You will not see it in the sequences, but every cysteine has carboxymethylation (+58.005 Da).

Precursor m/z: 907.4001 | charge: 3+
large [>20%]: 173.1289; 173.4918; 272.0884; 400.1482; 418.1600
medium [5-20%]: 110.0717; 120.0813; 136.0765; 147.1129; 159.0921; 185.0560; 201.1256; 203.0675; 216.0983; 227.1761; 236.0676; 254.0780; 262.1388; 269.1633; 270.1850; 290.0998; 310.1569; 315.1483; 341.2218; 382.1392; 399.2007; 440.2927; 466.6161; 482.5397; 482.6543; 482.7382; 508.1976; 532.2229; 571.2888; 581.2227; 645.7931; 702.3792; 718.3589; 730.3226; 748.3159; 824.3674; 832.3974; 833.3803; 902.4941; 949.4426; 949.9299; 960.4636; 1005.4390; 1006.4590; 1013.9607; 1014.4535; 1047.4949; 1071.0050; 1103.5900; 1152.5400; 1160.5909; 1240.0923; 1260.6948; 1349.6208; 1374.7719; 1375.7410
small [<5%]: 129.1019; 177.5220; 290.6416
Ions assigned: 147.1129 (y1+) | 262.1388 (y2+) | 399.2007 (y3+) | 571.2888 (y5+) | 718.3589 (y6+) | 832.3974 (y7+) | 960.4636 (y8+) | 1047.4949 (y9+) | 1349.6208 (y12+) | 949.4426 (y16++) | 1013.9607 (y17++) | 203.0675 (b2+) | 290.0998 (b3+) | 418.1600 (b4+) | 581.2227 (b5+) | 129.1019 (y1-H2O+) | 1005.4390 (y17-NH3++) | 185.0560 (b2-H2O+) | 272.0884 (b3-H2O+) | 400.1482 (b4-H2O+) | 110.0717 (immonium H) | 120.0813 (immonium F) | 136.0765 (immonium Y) | 159.0921 (immonium W) | 1014.4535 (y17++ 13C)
Possible sequences:
- (fo)-SSSQYIESFWQSSQSQNFTAHDK, probability 80%
Measured neutral mass: 2719.178 Da

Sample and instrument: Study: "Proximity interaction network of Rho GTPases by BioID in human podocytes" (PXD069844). The sample analysed here came from Homo sapiens. The sample: material: immortalized podocytes, streptavidin pulldown; treatment: BioID bait Rac1; genotype: wild type. The proteins were cleaved with trypsin. The experiment used Orbitrap Fusion as its mass spectrometer.